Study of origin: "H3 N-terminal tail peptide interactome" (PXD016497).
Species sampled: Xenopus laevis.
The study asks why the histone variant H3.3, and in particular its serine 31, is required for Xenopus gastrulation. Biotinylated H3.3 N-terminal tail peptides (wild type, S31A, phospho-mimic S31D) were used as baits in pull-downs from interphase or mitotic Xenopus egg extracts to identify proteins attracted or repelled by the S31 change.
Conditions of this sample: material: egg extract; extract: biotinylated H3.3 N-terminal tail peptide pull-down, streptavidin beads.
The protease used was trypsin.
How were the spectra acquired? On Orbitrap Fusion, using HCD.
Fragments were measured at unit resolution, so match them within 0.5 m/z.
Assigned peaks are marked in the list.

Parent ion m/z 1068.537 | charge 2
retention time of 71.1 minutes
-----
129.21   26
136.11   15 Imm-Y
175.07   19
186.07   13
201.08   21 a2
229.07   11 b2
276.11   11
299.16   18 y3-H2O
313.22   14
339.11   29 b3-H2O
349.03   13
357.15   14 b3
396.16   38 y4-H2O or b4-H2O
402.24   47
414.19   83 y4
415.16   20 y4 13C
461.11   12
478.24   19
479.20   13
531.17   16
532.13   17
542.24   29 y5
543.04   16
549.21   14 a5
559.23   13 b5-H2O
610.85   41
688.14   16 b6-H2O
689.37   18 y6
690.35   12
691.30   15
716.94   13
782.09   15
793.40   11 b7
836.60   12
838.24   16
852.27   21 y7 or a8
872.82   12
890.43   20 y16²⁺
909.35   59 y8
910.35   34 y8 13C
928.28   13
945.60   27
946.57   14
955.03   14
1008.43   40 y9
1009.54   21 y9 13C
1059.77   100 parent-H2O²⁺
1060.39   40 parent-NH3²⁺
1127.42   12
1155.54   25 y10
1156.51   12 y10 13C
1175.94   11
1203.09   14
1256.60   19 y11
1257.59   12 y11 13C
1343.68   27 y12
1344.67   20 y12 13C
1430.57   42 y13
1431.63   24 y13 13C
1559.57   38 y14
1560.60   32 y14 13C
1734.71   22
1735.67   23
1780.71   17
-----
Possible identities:
1) EVQGYESSTFVGYFKPGIK - very high, 99%
PTMs: none; Theoretical neutral mass: 2135.0575 Da; Bonds covered: 12 of 18; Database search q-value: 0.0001; Residues whose order the peaks leave open: E1-V2, G4-Y5, G12-Y13, P16-K19